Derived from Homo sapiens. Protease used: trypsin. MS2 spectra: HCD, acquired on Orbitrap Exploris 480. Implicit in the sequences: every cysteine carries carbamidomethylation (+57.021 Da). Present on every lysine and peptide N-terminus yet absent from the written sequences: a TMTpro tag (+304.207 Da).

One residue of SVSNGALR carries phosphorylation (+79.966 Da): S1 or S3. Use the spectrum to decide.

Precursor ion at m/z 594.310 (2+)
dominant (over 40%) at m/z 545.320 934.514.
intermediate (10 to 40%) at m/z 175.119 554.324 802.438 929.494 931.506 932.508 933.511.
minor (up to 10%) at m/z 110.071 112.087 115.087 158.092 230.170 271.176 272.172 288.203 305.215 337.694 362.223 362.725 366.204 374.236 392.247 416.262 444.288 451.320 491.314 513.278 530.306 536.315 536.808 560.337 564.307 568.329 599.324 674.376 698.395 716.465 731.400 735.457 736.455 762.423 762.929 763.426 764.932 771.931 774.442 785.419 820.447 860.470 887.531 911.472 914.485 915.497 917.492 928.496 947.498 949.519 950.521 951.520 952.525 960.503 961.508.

Placement on S3 fits b1 at 392.247 and b2 at 491.314; placement on S1 does not. Site assignment: S3 (SVS(ph)NGALR).

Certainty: very high
Annotation: 545.320 = precursor-98(2+), 175.119 = y1, 802.438 = b6-98, 530.306 = y5, 731.400 = b5-98, 271.176 = y2-17, 392.247 = b1, 158.092 = y1-17, 560.337 = b3-98, 698.395 = y7-98, 305.215 = whole tag, 416.262 = y4, 513.278 = y5-17, 112.087 = immonium R-17, 599.324 = y6-98, 288.203 = y2, 674.376 = b4-98, 491.314 = b2